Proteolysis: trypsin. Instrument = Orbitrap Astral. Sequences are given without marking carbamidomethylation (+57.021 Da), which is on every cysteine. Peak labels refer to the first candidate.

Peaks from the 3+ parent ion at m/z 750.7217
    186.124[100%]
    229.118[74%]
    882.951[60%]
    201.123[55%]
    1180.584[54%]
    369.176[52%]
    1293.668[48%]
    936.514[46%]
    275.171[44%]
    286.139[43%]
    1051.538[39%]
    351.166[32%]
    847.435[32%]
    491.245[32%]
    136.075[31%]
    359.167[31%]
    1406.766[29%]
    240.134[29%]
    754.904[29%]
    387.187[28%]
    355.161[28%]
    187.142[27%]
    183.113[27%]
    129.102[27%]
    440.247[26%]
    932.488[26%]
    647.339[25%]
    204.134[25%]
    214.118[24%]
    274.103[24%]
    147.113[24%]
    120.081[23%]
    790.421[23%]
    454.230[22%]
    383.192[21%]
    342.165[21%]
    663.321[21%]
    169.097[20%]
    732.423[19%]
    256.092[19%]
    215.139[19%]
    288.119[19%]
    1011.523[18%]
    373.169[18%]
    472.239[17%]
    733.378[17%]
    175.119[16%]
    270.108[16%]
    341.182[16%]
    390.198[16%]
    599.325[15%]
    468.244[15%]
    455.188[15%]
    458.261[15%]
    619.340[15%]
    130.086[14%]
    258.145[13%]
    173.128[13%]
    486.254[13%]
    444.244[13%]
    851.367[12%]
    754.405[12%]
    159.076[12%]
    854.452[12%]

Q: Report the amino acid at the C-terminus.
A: Lysine (K).

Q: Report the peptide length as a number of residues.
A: A total of 22 residues.

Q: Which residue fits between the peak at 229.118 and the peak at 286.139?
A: A difference of 57.021 is observed; it matches glycine (G), residue mass 57.021.

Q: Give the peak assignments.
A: 147.113 -> y1 +K, 204.134 -> y2 +G, 275.171 -> y3 +A, 390.198 -> y4 +D, 491.245 -> y5 +T, 619.340 -> y6 +K, 732.423 -> y7 +L, 440.247 -> y8(2+) +F, 936.514 -> y9 +G, 1051.538 -> y10 +D, 1180.584 -> y11 +E, 1293.668 -> y12 +L, 647.339 -> y12(2+), 754.405 -> y14(2+) +TL, 847.435 -> y16(2+) +DA, 882.951 -> y17(2+) +A, 932.488 -> y18(2+) +V, 1011.523 -> y20(2+) +GT, 229.118 -> b2 +LD, 286.139 -> b3 +G, 387.187 -> b4 +T, 486.254 -> b5 +V, 129.102 -> y1-H2O, 130.086 -> y1-NH3, 186.124 -> y2-H2O, 373.169 -> y4-NH3, 369.176 -> b4-H2O, 468.244 -> b5-H2O, 201.123 -> a2, 258.145 -> a3, 458.261 -> a5, 159.076 -> internal GT, 187.142 -> internal TL-CO, 215.139 -> internal TL, 256.092 -> internal DGT-H2O, 270.108 -> internal DAT-H2O, 274.103 -> internal DGT, 288.119 -> internal DAT, 120.081 -> imm(F)

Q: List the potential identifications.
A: LDGTVADATLLEDGFLKTDAGK
ID confidence: high

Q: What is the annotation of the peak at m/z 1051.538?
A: mz=1051.538; ion=y10; description=the last 10 residues (DGFLKTDAGK), charge 1+

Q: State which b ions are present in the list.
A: b2, b3, b4 and b5.